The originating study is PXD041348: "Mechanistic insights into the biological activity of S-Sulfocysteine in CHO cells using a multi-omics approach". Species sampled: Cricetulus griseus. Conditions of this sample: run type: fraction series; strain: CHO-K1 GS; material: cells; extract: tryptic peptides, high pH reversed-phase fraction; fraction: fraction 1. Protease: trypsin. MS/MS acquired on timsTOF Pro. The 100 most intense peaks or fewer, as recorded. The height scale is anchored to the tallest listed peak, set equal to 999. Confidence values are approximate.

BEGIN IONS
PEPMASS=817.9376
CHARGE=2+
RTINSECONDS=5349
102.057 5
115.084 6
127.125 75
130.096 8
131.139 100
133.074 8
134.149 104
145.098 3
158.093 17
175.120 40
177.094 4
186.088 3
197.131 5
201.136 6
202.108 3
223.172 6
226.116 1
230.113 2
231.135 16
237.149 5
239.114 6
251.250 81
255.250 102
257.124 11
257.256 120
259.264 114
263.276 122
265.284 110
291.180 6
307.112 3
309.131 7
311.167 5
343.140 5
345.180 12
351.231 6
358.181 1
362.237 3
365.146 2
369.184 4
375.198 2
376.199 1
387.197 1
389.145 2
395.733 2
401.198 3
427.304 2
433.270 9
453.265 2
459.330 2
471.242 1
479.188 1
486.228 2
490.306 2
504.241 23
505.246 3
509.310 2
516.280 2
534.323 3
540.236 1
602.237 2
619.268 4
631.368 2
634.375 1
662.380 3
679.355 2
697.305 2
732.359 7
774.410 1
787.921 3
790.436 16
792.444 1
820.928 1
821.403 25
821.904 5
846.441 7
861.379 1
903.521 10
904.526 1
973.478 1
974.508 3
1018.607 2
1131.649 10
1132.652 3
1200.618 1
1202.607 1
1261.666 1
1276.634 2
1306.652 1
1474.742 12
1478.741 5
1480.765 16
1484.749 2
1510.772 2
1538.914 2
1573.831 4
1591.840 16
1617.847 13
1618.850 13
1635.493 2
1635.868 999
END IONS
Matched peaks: 127.125 [reporter ion], 131.139 [reporter ion], 134.149 [reporter ion], 158.093 [y1-17], 175.120 [y1], 362.237 [b1], 375.198 [y3], 433.270 [b2], 486.228 [y4-18], 504.241 [y4], 505.246 [y4+i], 534.323 [b3], 602.237 [y5-17], 619.268 [y5], 662.380 [b4], 732.359 [y6], 790.436 [b5], 903.521 [b6], 904.526 [b6+i], 973.478 [y8], 1131.649 [b8], 1132.652 [b8+i], 1202.607 [y10]
Interpretation: [TMTpro]-GATQQILDEAER (0.90)
Mods: a TMTpro tag on the N-terminus
Chemical formula: C62[13C]7H116N18[15N]2O25
Theoretical neutral mass: 1633.8596 Da
Bonds covered: 10 of 11
From protein: T-complex protein 1 subunit beta (Cct2, G3HZ42)
Observed mass: 1633.861 Da
Residues the ladder does not order: A10-E11